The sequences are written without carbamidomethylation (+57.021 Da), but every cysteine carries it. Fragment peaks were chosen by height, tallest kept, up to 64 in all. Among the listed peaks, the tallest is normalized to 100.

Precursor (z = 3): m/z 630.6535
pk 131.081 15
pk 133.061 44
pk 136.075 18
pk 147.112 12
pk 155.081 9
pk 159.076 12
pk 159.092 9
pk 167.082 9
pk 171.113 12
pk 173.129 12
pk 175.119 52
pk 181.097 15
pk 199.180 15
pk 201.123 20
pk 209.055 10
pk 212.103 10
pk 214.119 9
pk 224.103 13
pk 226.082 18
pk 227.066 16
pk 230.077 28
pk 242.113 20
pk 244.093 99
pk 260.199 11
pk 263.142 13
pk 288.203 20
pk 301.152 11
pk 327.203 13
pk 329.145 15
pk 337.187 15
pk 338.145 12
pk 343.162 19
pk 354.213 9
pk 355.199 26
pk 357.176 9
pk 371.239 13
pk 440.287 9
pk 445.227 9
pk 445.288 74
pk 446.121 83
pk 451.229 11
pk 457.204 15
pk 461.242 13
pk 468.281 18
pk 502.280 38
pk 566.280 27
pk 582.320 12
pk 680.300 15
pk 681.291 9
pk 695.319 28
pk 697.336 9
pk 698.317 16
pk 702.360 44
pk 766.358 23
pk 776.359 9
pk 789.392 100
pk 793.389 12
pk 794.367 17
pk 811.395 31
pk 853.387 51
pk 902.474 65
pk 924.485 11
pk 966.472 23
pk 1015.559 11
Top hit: DQVNPGSLILSAEM[Oxidation]MLR (55%); else DQVNPGSLILSAEMM[Oxidation]LR (40%)
Observed mass: 1888.939 Da
Ions assigned for the first candidate: 175.119 (y1) | 288.203 (y2) | 566.280 (y4) | 695.319 (y5) | 766.358 (y6) | 853.387 (y7) | 966.472 (y8) | 244.093 (b2) | 343.162 (b3) | 457.204 (b4) | 698.317 (b7) | 811.395 (b8) | 924.485 (b9) | 502.280 (y4-CH4SO) | 702.360 (y6-CH4SO) | 789.392 (y7-CH4SO) | 902.474 (y8-CH4SO) | 1015.559 (y9-CH4SO) | 226.082 (b2-H2O) | 227.066 (b2-NH3) | 680.300 (b7-H2O) | 681.291 (b7-NH3) | 793.389 (b8-H2O) | 794.367 (b8-NH3) | 224.103 (int(PGS-H2O)) | 242.113 (int(PGS)) | 355.199 (int(PGSL)) | 468.281 (int(PGSLI))

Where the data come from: Digest: trypsin. Precursors were fragmented using HCD; instrument: Q Exactive.